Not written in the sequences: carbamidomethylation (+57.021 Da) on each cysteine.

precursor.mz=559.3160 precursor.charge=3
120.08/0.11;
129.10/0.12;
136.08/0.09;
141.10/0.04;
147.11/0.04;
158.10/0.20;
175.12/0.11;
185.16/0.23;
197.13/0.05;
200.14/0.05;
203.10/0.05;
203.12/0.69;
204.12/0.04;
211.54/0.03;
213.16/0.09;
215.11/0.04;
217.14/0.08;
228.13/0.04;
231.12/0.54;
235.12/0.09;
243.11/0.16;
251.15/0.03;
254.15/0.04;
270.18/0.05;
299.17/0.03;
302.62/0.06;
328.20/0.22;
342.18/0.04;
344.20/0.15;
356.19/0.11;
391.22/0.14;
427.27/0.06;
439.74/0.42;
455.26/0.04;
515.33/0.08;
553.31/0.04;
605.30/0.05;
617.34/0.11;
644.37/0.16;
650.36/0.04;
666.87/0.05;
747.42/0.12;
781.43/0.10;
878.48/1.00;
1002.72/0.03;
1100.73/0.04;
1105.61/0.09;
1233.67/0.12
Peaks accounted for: y1 +R 175.12; y4 +QLV 515.33; y5 +E 644.37; y6 +H 781.43; y6^2 391.22; y7 +P 878.48; y7^2 439.74; y10 +GGI 1105.61; y10^2 553.31; y12 +GA 1233.67; y12^2 617.34; y13^2 +V 666.87; b2 +MV 231.12; b3 +L 344.20; a2 203.12; internal VL-CO 185.16; internal VL 213.16; internal VGA 228.13; internal PH 235.12; internal GAGG 243.11; internal LVG 270.18; internal AGGI 299.17
Likeliest peptide: MVLVGAGGIPHEQLVR, probability 99%
PTMs: none
Formula: C74H126N22O20S
Explained intensity: 71%
Bond coverage: 9 of 15
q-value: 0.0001
Precursor neutral mass: 1674.926 Da

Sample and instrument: The sample was obtained from Aspergillus brasiliensis CBS 101740. The proteins were cleaved with trypsin. Analysis was carried out on Q Exactive HF.